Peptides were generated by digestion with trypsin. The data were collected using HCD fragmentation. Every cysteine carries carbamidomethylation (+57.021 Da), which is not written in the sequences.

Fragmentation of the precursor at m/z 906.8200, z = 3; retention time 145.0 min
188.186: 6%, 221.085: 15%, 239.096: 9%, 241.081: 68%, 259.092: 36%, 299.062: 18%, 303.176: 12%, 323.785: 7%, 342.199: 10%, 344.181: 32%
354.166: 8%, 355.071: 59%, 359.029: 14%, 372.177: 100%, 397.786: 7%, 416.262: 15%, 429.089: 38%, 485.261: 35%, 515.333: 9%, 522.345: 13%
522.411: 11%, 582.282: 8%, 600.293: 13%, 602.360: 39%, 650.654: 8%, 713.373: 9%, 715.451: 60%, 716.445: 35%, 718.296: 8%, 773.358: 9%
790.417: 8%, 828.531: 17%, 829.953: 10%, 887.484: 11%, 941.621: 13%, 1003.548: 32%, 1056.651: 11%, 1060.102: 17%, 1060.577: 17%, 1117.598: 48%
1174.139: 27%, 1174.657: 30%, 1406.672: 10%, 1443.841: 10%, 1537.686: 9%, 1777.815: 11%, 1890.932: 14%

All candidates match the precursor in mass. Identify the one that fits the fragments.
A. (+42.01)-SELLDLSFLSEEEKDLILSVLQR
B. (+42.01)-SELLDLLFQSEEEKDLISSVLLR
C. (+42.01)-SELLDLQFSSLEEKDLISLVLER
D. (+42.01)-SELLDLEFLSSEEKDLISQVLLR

It is A, (+42.01)-SELLDLSFLSEEEKDLILSVLQR. Match counts for b and y ions: 21 for A, 9 for B, 9 for C and 15 for D.

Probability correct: 99%
Peak identities: 303.176 -> y_2, 416.262 -> y_3, 515.333 -> y_4, 602.360 -> y_5, 715.451 -> y_6, 828.531 -> y_7, 941.621 -> y_8, 1056.651 -> y_9, 829.953 -> y_14++, 1003.548 -> y_17++, 1060.102 -> y_18++, 1117.598 -> y_19++, 1174.139 -> y_20++, 259.092 -> b_2, 372.177 -> b_3, 485.261 -> b_4, 600.293 -> b_5, 713.373 -> b_6, 1060.577 -> b_9, 1777.815 -> b_15, 1890.932 -> b_16, 241.081 -> b_2-H2O, 354.166 -> b_3-H2O, 582.282 -> b_5-H2O, 344.181 -> a_3